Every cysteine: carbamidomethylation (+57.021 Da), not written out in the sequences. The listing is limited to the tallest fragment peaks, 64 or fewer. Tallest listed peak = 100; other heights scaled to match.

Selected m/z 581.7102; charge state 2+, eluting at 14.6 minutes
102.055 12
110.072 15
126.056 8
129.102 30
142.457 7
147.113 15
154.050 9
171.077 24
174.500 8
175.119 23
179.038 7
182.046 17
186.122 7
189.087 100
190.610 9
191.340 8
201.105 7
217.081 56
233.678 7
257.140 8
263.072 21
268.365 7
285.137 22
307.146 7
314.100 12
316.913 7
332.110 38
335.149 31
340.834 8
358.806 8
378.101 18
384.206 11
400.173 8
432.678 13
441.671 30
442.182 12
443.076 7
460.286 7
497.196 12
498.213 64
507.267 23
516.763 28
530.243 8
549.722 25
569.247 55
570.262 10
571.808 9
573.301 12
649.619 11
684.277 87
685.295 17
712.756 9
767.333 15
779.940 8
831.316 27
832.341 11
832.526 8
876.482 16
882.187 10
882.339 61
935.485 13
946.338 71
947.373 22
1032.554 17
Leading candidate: SEDM(+15.99)DAYCR 0.99
Elemental formula: C44H67N13O20S2; Theoretical neutral mass: 1161.4067 Da; Mass error: -0.7 ppm; Share of listed intensity explained: 49%; Bonds covered: 7 of 8; Taxon: Homo sapiens; Neutral mass: 1161.406 Da; Residues whose order the peaks leave open: S1-E2
Assigned peaks:
102.055 12 immonium E
110.072 15 unknown
126.056 8 unknown
129.102 30 unknown
142.457 7 unknown
147.113 15 unknown
154.050 9 unknown
171.077 24 unknown
174.500 8 unknown
175.119 23 y1
179.038 7 unknown
182.046 17 unknown
186.122 7 unknown
189.087 100 a2
190.610 9 unknown
191.340 8 unknown
201.105 7 unknown
217.081 56 b2
233.678 7 unknown
257.140 8 unknown
263.072 21 unknown
268.365 7 unknown
285.137 22 unknown
307.146 7 unknown
314.100 12 b3-H2O
316.913 7 unknown
332.110 38 b3
335.149 31 y2
340.834 8 unknown
358.806 8 unknown
378.101 18 unknown
384.206 11 unknown
400.173 8 unknown
432.678 13 unknown
441.671 30 unknown
442.182 12 unknown
443.076 7 unknown
460.286 7 unknown
497.196 12 unknown
498.213 64 y3
507.267 23 unknown
516.763 28 unknown
530.243 8 unknown
549.722 25 unknown
569.247 55 y4
570.262 10 unknown
571.808 9 unknown
573.301 12 unknown
649.619 11 unknown
684.277 87 y5
685.295 17 unknown
712.756 9 unknown
767.333 15 unknown
779.940 8 unknown
831.316 27 y6
832.341 11 unknown
832.526 8 unknown
876.482 16 unknown
882.187 10 unknown
882.339 61 y7-CH4SO
935.485 13 unknown
946.338 71 y7
947.373 22 unknown
1032.554 17 unknown

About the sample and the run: Sample from Homo sapiens. Spectra were acquired by HCD fragmentation.